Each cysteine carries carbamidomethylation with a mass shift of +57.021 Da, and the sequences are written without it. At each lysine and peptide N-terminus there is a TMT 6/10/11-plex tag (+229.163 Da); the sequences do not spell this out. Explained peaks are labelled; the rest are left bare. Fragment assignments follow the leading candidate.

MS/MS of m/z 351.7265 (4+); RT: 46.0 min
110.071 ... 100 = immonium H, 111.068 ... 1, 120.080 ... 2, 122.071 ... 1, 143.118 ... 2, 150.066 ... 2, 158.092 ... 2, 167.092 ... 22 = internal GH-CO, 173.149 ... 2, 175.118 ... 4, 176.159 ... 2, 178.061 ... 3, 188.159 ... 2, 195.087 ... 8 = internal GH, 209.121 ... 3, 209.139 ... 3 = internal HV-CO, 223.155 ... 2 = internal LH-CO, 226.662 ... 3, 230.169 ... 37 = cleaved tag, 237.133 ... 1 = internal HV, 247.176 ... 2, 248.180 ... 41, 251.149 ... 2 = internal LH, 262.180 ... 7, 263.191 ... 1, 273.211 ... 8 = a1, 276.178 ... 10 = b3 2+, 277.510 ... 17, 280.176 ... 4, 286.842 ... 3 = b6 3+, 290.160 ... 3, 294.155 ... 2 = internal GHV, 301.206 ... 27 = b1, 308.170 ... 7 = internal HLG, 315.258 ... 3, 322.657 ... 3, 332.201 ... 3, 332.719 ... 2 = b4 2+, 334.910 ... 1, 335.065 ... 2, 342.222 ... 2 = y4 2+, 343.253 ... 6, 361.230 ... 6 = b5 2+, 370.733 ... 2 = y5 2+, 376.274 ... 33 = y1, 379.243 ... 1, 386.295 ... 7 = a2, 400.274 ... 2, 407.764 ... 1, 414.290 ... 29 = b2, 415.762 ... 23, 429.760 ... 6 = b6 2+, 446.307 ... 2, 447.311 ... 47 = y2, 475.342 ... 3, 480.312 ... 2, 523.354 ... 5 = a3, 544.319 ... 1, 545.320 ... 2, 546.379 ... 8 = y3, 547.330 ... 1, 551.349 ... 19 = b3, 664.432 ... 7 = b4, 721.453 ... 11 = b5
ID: ALHLGHVAK
Confidence: 99%
Other possibilities: nothing close
Modified residues: only the fixed ones
Elemental formula: C59[13C]8H112N16[15N]2O14
Theoretical neutral mass: 1402.8814 Da
Bonds covered: 8 of 8
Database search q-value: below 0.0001
Protein: ATP-dependent DNA helicase DDX31 (Ddx31, Q6NZQ2)
Organism: Mus musculus
Order taken from the database: none

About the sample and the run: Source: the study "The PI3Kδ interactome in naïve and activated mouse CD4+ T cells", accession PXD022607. Material from Mus musculus was analysed. Sample details: material: CD4+ T cell blasts; extract: streptavidin affinity purification; mixed: p110δ-AviTag vs control pull-down, unstimulated vs TCR-stimulated. Protein cleavage by trypsin. Tandem mass spectra were obtained on Q Exactive Plus by means of HCD fragmentation.